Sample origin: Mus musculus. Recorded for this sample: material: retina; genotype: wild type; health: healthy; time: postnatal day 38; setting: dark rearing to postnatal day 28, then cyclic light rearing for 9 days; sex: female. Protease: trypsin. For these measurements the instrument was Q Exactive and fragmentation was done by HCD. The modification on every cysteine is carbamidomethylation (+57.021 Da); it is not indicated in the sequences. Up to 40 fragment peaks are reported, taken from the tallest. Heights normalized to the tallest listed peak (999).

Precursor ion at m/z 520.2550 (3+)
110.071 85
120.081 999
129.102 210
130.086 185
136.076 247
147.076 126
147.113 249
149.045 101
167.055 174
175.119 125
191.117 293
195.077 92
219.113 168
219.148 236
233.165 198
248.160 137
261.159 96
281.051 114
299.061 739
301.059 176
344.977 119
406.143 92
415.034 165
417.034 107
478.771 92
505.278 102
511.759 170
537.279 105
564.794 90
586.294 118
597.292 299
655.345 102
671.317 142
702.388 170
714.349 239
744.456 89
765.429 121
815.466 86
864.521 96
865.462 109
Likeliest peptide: AFFPACYGGDGRLK
Match confidence: high
Mods: only the fixed ones | Molecular formula: C71H103N19O19S | Monoisotopic mass: 1557.7398 Da | Precursor error: +2.1 ppm | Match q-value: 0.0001 | Measured neutral mass: 1557.743 Da | Stretches of unproven order: A1-F2, P4-C6, G8-L13
Peaks accounted for: 120.081 is imm F, 129.102 is y1-18, 130.086 is y1-17, 136.076 is imm Y, 147.113 is y1, 191.117 is a2, 219.113 is b2, 597.292 is y11^2, 702.388 is y7, 865.462 is y8